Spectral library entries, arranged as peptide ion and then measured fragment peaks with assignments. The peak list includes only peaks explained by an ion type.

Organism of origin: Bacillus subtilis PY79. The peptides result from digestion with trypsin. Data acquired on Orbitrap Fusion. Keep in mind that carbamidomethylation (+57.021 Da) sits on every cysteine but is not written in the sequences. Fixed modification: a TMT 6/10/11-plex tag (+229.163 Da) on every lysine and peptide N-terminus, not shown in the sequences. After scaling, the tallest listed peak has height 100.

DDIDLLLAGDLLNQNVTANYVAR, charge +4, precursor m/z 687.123
    136.076,12 <immonium Y>
    175.119,14 <y1>
    201.124,5 <internal-VT>
    228.135,4 <internal-LN>
    229.119,5 <internal-DI>
    230.171,39 <tag ion>
    243.110,5 <internal-NQ>
    244.094,9 <internal-AGD>
    246.157,4 <y2>
    286.141,10 <internal-GDL>
    345.198,5 <b1>
    357.178,8 <internal-LAGD>
    460.226,7 <b2>
    508.289,5 <y4>
    573.313,5 <b3>
    622.333,11 <y5>
    693.370,18 <y6>
    794.418,59 <y7>
    801.422,100 <b5>
    886.511,6 <a6>
    893.486,20 <y8>
    914.505,74 <b6>
    1007.528,24 <y9>
    1027.593,7 <b7>
    1118.562,6 <y10-NH3>
    1135.587,12 <y10>
    1232.607,7 <y11-NH3>
    1249.630,21 <y11>
    1270.672,6 <b10>
Assignment confidence: 99%

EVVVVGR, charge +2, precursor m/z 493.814
    112.087,3 <immonium R-NH3>
    175.119,22 <y1>
    215.114,7 <y2-NH3>
    230.171,38 <tag ion>
    232.141,3 <y2>
    298.213,3 <internal-VVV>
    314.183,4 <y3-NH3>
    331.217,6 <a1>
    359.214,14 <b1>
    430.281,4 <y4>
    458.283,19 <b2>
    529.351,9 <y5>
    557.352,42 <b3>
    628.418,18 <y6>
    656.421,32 <b4>
    755.489,6 <b5>
    986.622,100 <prec>
Assignment confidence: 99%

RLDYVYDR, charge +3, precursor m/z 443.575
    112.087,4 <immonium R-NH3>
    136.076,42 <immonium Y>
    158.093,7 <y1-NH3>
    175.119,38 <y1>
    230.171,24 <tag ion>
    235.145,8 <internal-YV-CO>
    251.103,4 <internal-DY-CO>
    263.139,3 <internal-YV>
    273.120,9 <y2-NH3>
    279.098,5 <internal-DY>
    290.147,6 <y2>
    386.271,14 <b1>
    436.184,9 <y3-NH3>
    453.211,26 <y3>
    471.361,8 <a2>
    482.330,7 <b2-NH3>
    552.280,14 <y4>
    597.358,40 <b3-NH3>
    614.384,100 <b3>
    715.344,22 <y5>
    749.453,3 <a4>
    760.422,10 <b4-NH3>
    777.448,23 <b4>
    830.371,5 <y6>
    848.523,19 <a5>
    876.517,11 <b5>
    943.456,6 <y7>
    1011.582,5 <a6>
    1039.589,3 <b6>
    1154.601,5 <b7>
    1328.720,13 <prec>
Assignment confidence: 99%

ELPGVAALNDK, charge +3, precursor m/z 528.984
    230.171,38 <tag ion>
    331.219,6 <a1>
    359.214,27 <b1>
    376.277,47 <y1>
    444.303,10 <a2>
    472.298,47 <b2>
    491.304,20 <y2>
    569.351,4 <b3>
    588.321,14 <y3-NH3>
    598.376,3 <a4>
    605.347,49 <y3>
    626.373,100 <b4>
    697.446,28 <a5>
    701.405,5 <y4-NH3>
    718.432,13 <y4>
    725.441,72 <b5>
    768.483,3 <a6>
    772.443,2 <y5-NH3>
    789.469,6 <y5>
    796.478,40 <b6>
    839.521,3 <a7>
    860.506,3 <y6>
    867.516,21 <b7>
Assignment confidence: 99%